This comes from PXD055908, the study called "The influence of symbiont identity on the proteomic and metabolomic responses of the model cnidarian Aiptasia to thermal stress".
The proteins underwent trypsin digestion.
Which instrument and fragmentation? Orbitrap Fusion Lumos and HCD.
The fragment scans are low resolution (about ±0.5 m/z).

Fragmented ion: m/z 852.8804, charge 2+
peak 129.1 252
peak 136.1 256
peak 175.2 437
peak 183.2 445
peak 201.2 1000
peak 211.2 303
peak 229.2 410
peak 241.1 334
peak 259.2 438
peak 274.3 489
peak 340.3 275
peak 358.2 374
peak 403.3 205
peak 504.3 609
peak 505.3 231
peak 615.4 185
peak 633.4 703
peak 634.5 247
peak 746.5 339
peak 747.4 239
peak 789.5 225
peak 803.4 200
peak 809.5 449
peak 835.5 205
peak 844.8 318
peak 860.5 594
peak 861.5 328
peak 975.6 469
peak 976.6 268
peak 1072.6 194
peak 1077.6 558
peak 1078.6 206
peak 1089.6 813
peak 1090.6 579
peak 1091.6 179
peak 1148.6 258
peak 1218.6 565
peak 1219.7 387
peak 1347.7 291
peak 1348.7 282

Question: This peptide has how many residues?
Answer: Length: 14 residues.

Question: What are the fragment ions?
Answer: 201.2 (a2) | 1089.6 (y9) | 633.4 (y5) | 504.3 (y4) | 860.5 (y7) | 1090.6 (y9 M+1) | 1218.6 (y10) | 274.3 (y2) | 975.6 (y8) | 175.2 (y1) | 229.2 (b2) | 1219.7 (y10 M+1) | 358.2 (b3) | 746.5 (y6) | 861.5 (y7 M+1) | 844.8 (prec-NH3²⁺) | 211.2 (b2-H2O) | 1347.7 (y11) | 1348.7 (y11 M+1) | 340.3 (b3-H2O) | 976.6 (y8 M+1) | 634.5 (y5 M+1) | 505.3 (y4 M+1) | 403.3 (y3) | 1072.6 (b9 or y9-NH3) | 615.4 (y5-H2O)

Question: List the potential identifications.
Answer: EVEEENDNLETEVR
P(correct): 0.99

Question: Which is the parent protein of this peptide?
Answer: Uncharacterized protein (A0A913XCH2), residues 1469 to 1482; number of other genes with the same peptide: 1.

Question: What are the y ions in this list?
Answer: y1, y2, y3, y4, y5, y6, y7, y8, y9, y10 and y11.

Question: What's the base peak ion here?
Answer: m/z 201.2 represents a2, namely the first 2 residues (EV), charge 1+, minus CO.